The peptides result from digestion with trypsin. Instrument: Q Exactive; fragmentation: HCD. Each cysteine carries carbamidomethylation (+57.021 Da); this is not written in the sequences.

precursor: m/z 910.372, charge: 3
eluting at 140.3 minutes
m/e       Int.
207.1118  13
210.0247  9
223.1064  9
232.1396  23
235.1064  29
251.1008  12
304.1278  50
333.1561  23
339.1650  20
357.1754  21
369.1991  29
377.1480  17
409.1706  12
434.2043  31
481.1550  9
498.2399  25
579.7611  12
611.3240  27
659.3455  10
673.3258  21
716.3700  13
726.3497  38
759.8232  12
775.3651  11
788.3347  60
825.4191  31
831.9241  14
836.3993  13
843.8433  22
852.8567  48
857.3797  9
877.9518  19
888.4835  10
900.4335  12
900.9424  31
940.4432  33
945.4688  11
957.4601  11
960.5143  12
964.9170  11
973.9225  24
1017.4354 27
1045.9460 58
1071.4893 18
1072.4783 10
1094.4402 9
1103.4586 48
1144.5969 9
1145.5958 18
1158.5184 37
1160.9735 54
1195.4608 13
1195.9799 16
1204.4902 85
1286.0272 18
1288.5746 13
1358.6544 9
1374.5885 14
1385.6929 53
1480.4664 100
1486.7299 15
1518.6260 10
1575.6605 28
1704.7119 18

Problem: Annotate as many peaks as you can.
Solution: internal YS-CO at 223.11 | y2 at 232.14 | internal YS at 251.10 | b3-H2O at 304.13 | internal IEGG at 357.18 | y3 at 369.20 | b4 at 409.17 | internal YSDD at 481.16 | y4 at 498.24 | y10²⁺ at 579.76 | y5 at 611.32 | y6 at 726.35 | y14²⁺ at 759.82 | y15²⁺ at 788.33 | y7 at 825.42 | y16-H2O²⁺ at 843.84 | y16²⁺ at 852.86 | y8 at 940.44 | y18-H2O²⁺ at 964.92 | y18²⁺ at 973.92 | y19²⁺ at 1017.44 | y20²⁺ at 1045.95 | y9 at 1071.49 | y21²⁺ at 1103.46 | y10 at 1158.52 | y22²⁺ at 1160.97 | y23-NH3²⁺ at 1195.98 | y23²⁺ at 1204.49 | y24²⁺ at 1286.03 | y12 at 1374.59 | y15 at 1575.66 | y16 at 1704.71

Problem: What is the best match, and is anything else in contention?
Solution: GTYSDDGSEIEGGSSESMDVDLEHGR (confidence 99%)

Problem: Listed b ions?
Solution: b4.

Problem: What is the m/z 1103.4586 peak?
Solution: Ion y21²⁺ is the peak at m/z 1103.4586: the last 21 residues (DGSEIEGGSSESMDVDLEHGR), charge 2+.

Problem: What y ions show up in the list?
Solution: y2, y3, y4, y5, y6, y7, y8, y9, y10, y12, y14, y15, y16, y18, y19, y20, y21, y22, y23 and y24.

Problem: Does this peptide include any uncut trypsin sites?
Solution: None present.